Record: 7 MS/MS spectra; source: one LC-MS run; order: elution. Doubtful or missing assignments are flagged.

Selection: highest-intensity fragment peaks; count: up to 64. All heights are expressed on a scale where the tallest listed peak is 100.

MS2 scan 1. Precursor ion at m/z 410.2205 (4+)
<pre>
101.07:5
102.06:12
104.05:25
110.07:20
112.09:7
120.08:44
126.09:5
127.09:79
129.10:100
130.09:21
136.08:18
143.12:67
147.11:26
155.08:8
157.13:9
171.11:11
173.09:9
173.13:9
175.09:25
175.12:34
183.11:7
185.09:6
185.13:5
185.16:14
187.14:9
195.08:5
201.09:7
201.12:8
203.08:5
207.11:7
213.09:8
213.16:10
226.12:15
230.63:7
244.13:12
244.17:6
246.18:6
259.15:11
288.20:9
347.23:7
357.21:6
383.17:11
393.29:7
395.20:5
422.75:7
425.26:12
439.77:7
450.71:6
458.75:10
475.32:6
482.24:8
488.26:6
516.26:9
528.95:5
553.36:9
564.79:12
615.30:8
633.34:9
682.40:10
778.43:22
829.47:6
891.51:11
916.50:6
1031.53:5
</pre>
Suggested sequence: AMGIMDKLSTDKTVK
Match probability: 99%
Neutral mass: 1636.853 Da
Interpreted peaks: 104.05 is immonium M | 129.10 is y1-H2O | 130.09 is y1-NH3 | 147.11 is y1 | 175.09 is a2 | 203.08 is b2 | 246.18 is y2 | 347.23 is y3 | 475.32 is y4 | 633.34 is y11^2+ | 778.43 is y7 | 891.51 is y8
Probably mixed in: VLAETPDSFEKHIR, charge 4, m/z 411.22; its peaks: 175.12 is y1 | 213.16 is b2 | 288.20 is y2 | 425.26 is y3 | 553.36 is y4 | 682.40 is y5 | 829.47 is y6 | 916.50 is y7 | 1031.53 is y8

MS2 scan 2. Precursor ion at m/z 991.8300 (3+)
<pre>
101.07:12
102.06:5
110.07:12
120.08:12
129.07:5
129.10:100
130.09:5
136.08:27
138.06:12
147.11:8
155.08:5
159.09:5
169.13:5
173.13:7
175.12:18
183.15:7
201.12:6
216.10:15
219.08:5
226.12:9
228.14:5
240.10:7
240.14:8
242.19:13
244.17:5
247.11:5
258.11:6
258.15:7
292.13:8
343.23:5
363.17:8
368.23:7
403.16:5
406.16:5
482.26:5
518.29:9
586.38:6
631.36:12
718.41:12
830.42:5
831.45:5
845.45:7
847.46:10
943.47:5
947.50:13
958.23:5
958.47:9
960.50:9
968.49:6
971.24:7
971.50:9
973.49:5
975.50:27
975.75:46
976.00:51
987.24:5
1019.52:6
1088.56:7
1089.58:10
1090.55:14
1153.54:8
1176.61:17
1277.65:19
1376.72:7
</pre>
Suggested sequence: LKTSTSNVEQYQAM[Oxidation]VTSLEESLNKEK
Match probability: 99%
Neutral mass: 2972.468 Da
Interpreted peaks: 101.07 is immonium Q | 102.06 is immonium E | 129.10 is y1-H2O | 130.09 is y1-NH3 | 136.08 is immonium Y | 147.11 is y1 | 242.19 is b2 | 258.15 is y2-H2O | 343.23 is b3 | 363.17 is internal-YQA | 518.29 is y4 | 718.41 is y6 | 830.42 is y7-NH3 | 831.45 is b8 | 847.46 is y7 | 943.47 is y16^2+ | 958.47 is y8-H2O | 960.50 is b9 | 1088.56 is b10 | 1089.58 is y9 | 1176.61 is y10 | 1277.65 is y11 | 1376.72 is y12

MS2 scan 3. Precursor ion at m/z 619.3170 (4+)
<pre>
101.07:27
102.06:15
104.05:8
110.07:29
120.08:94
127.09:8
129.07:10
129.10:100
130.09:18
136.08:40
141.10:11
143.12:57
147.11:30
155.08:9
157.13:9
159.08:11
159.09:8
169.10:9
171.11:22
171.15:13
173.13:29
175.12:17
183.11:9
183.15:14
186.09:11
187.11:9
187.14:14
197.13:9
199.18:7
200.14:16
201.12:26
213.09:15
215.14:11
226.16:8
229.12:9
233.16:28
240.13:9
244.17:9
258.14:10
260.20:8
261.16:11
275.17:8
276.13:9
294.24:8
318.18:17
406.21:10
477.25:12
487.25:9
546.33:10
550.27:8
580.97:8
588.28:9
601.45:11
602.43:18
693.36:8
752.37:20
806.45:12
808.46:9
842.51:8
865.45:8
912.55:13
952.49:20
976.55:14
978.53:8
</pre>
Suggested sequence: AVTGYKDPYTGQQISLFQAMQK
Match probability: 90%
Neutral mass: 2473.239 Da
Interpreted peaks: 101.07 is immonium Q | 104.05 is immonium M | 120.08 is immonium F | 129.10 is y1-H2O | 130.09 is y1-NH3 | 136.08 is immonium Y | 143.12 is a2 | 147.11 is y1 | 171.11 is b2 | 244.17 is a3 | 258.14 is y2-NH3 | 275.17 is y2 | 406.21 is y3 | 477.25 is y4 | 588.28 is y5-NH3 | 752.37 is y6 | 865.45 is y7 | 952.49 is y8

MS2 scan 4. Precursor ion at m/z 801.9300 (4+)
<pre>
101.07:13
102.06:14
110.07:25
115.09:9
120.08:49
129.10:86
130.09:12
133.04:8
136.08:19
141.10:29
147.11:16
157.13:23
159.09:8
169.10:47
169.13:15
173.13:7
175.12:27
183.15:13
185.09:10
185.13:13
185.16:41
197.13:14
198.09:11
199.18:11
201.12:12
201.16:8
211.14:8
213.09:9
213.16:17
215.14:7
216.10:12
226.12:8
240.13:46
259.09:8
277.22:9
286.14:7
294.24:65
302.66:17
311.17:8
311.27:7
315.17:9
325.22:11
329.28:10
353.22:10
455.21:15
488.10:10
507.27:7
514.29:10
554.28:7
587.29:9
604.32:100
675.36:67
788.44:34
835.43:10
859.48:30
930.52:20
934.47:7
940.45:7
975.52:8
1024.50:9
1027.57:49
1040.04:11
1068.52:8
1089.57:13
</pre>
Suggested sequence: LVNN[Deamidated]GEKLEFLHKTPVEEVPAAIAPFQGR
Match probability: 75%
Lower-ranked matches: LVN[Deamidated]NGEKLEFLHKTPVEEVPAAIAPFQGR, probability 15%
Neutral mass: 3203.691 Da
Interpreted peaks for the leading candidate: 101.07 is immonium Q | 102.06 is immonium E | 110.07 is immonium H | 120.08 is immonium F | 141.10 is internal-PA-CO | 157.13 is internal-AI-CO | 169.10 is internal-PA | 169.13 is internal-PV-CO | 175.12 is y1 | 185.13 is internal-AI | 185.16 is a2 | 197.13 is internal-PV | 213.16 is b2 | 240.13 is internal-PAA | 259.09 is internal-EE | 302.66 is y5^2+ | 315.17 is internal-GEK | 353.22 is internal-PAAI | 455.21 is internal-PVEE | 507.27 is y4 | 514.29 is y10^2+ | 554.28 is internal-PVEEV | 587.29 is y5-NH3 | 604.32 is y5 | 675.36 is y6 | 788.44 is y7 | 859.48 is y8 | 930.52 is y9 | 975.52 is b17^2+ | 1027.57 is y10 | 1040.04 is b18^2+ | 1089.57 is b19^2+

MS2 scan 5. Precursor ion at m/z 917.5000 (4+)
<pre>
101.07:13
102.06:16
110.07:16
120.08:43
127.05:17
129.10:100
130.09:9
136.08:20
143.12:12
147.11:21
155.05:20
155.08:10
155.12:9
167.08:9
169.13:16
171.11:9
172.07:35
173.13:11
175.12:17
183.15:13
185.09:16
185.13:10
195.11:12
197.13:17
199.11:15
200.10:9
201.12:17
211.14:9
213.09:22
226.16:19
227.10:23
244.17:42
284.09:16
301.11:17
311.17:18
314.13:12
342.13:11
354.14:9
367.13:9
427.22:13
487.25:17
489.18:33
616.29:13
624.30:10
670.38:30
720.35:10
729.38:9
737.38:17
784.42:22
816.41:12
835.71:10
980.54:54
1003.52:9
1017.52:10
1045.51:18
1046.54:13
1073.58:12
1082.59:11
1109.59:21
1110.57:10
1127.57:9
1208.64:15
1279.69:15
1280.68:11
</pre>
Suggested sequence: GNEEAQIFRPLKFN[Deamidated]TTSVIKIAVEPVNPSELPK
Match probability: 80%
Lower-ranked matches: GNEEAQ[Deamidated]IFRPLKFNTTSVIKIAVEPVNPSELPK, probability 5%
Neutral mass: 3665.971 Da
Interpreted peaks for the leading candidate: 101.07 is immonium Q | 102.06 is immonium E | 120.08 is immonium F | 129.10 is y1-H2O | 130.09 is y1-NH3 | 147.11 is y1 | 155.05 is b2-NH3 | 172.07 is b2 | 226.16 is y2-H2O | 244.17 is y2 | 284.09 is b3-NH3 | 301.11 is b3 | 311.17 is internal-PVN | 314.13 is internal-PSE | 427.22 is internal-PSEL | 624.30 is internal-PVNPSE | 670.38 is y6 | 784.42 is y7 | 980.54 is y9 | 1017.52 is b18^2+ | 1045.51 is b9 | 1109.59 is y10 | 1208.64 is y11 | 1279.69 is y12

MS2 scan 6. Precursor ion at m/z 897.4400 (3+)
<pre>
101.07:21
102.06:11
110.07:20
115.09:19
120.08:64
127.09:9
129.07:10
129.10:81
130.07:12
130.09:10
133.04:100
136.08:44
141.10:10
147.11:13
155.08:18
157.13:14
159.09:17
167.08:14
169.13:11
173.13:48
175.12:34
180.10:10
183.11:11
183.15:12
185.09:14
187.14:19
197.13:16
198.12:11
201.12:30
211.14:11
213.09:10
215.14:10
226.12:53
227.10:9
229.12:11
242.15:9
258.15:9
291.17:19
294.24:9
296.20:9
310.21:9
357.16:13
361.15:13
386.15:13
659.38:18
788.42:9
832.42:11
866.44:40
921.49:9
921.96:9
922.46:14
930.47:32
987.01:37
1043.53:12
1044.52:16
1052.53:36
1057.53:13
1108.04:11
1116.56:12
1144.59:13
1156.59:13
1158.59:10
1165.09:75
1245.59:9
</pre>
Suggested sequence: SLC[Carbamidomethyl]PQMLQGSSWREQLEGVLAGSR as its M+1 isotope
Match probability: 80%
Lower-ranked matches: SLC[Carbamidomethyl]PQ[Deamidated]MLQGSSWREQLEGVLAGSR, probability 10%
Neutral mass: 2689.298 Da (M+1 peak)
Interpreted peaks for the leading candidate: 101.07 is immonium Q | 102.06 is immonium E | 133.04 is immonium C(cam) | 159.09 is immonium W | 173.13 is a2 | 175.12 is y1 | 183.11 is b2-H2O | 201.12 is b2 | 242.15 is internal-LAG | 357.16 is internal-PQM | 361.15 is b3 | 386.15 is internal-C[Carbamidomethyl]PQ | 659.38 is y7 | 866.44 is y16^2+ | 921.96 is y17-NH3^2+ | 922.46 is y17-NH3^2+ iso1 | 930.47 is y17^2+ | 987.01 is y18^2+ | 1043.53 is y19-H2O^2+ | 1052.53 is y19^2+ | 1116.56 is y20^2+ | 1156.59 is y21-NH3^2+ | 1165.09 is y21^2+

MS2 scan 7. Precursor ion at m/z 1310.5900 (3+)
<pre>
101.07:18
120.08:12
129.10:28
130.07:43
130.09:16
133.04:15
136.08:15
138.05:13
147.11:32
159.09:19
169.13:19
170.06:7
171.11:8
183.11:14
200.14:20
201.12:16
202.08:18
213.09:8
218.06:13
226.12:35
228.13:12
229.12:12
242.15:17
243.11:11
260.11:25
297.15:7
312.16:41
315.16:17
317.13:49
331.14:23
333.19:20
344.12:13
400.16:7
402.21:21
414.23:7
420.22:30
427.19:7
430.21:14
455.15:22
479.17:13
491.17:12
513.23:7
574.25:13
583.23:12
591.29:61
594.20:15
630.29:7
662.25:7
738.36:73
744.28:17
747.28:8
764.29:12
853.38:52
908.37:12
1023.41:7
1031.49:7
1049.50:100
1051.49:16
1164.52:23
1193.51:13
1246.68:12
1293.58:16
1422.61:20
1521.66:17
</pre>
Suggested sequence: VC[Carbamidomethyl]GLC[Carbamidomethyl]GNFDGIQNNDLTSSNLQVEEDPVDFGNSWK as its M+1 isotope
Match probability: 85%
Neutral mass: 3928.748 Da (M+1 peak)
Interpreted peaks: 101.07 is immonium Q | 120.08 is immonium F | 129.10 is y1-H2O | 130.09 is y1-NH3 | 133.04 is immonium C(cam) | 147.11 is y1 | 159.09 is immonium W | 171.11 is internal-GL | 200.14 is internal-NL-CO | 201.12 is internal-DL-CO | 202.08 is internal-SN | 213.09 is internal-DP | 218.06 is internal-C[Carbamidomethyl]G | 228.13 is internal-NL | 229.12 is internal-DL | 242.15 is internal-IQ | 243.11 is internal-QN | 260.11 is b2 | 297.15 is internal-SNL-H2O | 312.16 is internal-DPV | 315.16 is internal-SNL | 317.13 is b3 | 331.14 is internal-C[Carbamidomethyl]GL | 333.19 is y2 | 344.12 is internal-NND | 402.21 is y3-H2O | 420.22 is y3 | 430.21 is b4 | 479.17 is internal-C[Carbamidomethyl]GNF | 491.17 is internal-C[Carbamidomethyl]GLC[Carbamidomethyl] | 591.29 is y5 | 630.29 is internal-PVDFGN | 738.36 is y6 | 744.28 is b7-NH3 | 853.38 is y7 | 908.37 is b8 | 1023.41 is b9 | 1031.49 is y9-H2O | 1049.50 is y9 | 1164.52 is y10 | 1193.51 is b11 | 1293.58 is y11 | 1422.61 is y12

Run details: Material from Homo sapiens was analysed. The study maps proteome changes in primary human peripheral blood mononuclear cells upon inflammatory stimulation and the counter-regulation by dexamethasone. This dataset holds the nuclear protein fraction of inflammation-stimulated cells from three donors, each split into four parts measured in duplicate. Conditions of this sample: material: peripheral blood mononuclear cells; treatment: inflammatory stimulation; extract: nuclear proteins; method: Q Exactive LC-MS/MS. The protease used was trypsin. Fragmentation: HCD.